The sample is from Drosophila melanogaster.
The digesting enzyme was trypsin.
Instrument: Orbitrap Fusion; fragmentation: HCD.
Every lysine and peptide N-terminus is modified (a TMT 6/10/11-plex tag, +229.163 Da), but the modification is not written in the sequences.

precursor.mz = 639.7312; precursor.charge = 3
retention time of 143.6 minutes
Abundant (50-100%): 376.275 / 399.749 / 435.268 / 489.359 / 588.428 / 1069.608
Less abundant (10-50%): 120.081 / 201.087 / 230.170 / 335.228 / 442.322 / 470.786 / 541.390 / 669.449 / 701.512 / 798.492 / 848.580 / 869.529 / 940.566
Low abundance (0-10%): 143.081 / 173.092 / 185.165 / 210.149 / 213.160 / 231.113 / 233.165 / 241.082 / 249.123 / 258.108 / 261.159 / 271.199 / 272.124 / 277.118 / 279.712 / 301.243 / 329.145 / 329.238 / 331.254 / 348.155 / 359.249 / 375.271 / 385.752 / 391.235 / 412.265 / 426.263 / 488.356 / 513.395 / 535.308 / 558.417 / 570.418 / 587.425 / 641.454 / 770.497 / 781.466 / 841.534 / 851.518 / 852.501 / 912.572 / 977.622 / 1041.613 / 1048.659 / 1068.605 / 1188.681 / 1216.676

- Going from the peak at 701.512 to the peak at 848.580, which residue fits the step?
  The observed gap, 147.068, agrees with the residue mass of phenylalanine (F), 147.068.

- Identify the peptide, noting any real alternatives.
  VLVQEAAEFLVLK [0.99]

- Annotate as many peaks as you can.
  immonium F at 120.08, internal AA at 143.08, internal EA-CO at 173.09, internal LV-CO at 185.17, internal EA at 201.09, internal LV at 213.16, cleaved tag at 230.17, internal FL-CO at 233.17, internal EF-CO at 249.12, internal QE at 258.11, internal FL at 261.16, internal EAA at 272.12, internal EF at 277.12, a1+ at 301.24, internal QEA at 329.15, b1+ at 329.24, internal AEF at 348.16, y1-NH3+ at 359.25, y1+ at 376.28, b2+ at 442.32, y2+ at 489.36, a3+ at 513.40, b3+ at 541.39, y3-H2O+ at 570.42, y3+ at 588.43, a4+ at 641.45, b4+ at 669.45, y4+ at 701.51, a5+ at 770.50, b5-NH3+ at 781.47, b5+ at 798.49, a6+ at 841.53, y5+ at 848.58, b6-H2O+ at 851.52, b6-NH3+ at 852.50, b6+ at 869.53, a7+ at 912.57, b7+ at 940.57, y6+ at 977.62, a8+ at 1041.61, y7+ at 1048.66, b8+ at 1069.61, a9+ at 1188.68, b9+ at 1216.68

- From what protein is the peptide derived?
  Protein clueless (clu, A1ZAB5), residues 845 to 857.

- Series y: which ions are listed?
  y1, y2, y3, y4, y5, y6 and y7.

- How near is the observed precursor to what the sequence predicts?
  theoretical_mz=639.7324; error=-1.8 ppm.

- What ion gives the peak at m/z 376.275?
  You are looking at y1+ at m/z 376.275, which corresponds to the last residue (K), charge 1+.